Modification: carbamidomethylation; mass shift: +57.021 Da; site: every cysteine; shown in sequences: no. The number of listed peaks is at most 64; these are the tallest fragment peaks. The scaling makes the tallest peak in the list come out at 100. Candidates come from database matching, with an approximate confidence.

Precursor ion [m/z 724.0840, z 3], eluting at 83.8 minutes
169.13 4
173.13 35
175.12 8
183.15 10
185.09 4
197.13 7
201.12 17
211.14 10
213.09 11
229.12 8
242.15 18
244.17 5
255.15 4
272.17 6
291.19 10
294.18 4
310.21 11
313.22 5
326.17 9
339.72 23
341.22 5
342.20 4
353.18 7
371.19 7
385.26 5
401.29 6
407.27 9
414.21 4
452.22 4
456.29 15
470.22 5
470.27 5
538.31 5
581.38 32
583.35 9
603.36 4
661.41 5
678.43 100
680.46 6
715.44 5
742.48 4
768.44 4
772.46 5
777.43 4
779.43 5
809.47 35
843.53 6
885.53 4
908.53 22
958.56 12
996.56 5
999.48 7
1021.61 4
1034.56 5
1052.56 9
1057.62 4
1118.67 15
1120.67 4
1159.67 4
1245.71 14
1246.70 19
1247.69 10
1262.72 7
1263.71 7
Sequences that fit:
1) AGLVELPDLGSPLVMPPVLPR, probability 99%
PTMs: none; Theoretical neutral mass: 2169.2231 Da; Explained intensity: 67%; Order taken from the database: A1-L3, P7-G10, P12-L13, P17-V18
Explained peaks:
m/z 169.13: int. PV-CO
m/z 175.12: y1+
m/z 183.15: int. LP-CO
m/z 185.09: int. SP
m/z 197.13: int. PV
m/z 211.14: int. LP
m/z 213.09: int. PD
m/z 229.12: int. VE
m/z 242.15: b3+
m/z 255.15: y2-NH3+
m/z 272.17: y2+
m/z 291.19: y5++
m/z 294.18: int. PPV
m/z 310.21: int. PLV
m/z 313.22: a4+
m/z 326.17: int. LPD
m/z 339.72: y6++
m/z 341.22: b4+
m/z 342.20: int. LVE
m/z 385.26: y3+
m/z 407.27: int. PPVL
m/z 470.27: b5+
m/z 581.38: y5+
m/z 583.35: b6+
m/z 603.36: y11++
m/z 661.41: y6-NH3+
m/z 678.43: y6+
m/z 809.47: y7+
m/z 908.53: y8+
m/z 1034.56: b11-H2O+
m/z 1052.56: b11+
m/z 1118.67: y10+
m/z 1245.71: y12-NH3+
m/z 1246.70: y12-NH3+ isotope
Probably co-isolated: TVSTVDTLLDLLR (2+, m/z 723.42): b2+ 201.12, y3+ 401.29, y6+ 742.48, y7+ 843.53, y8+ 958.56

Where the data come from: The digestion used trypsin. Ions fragmented via HCD.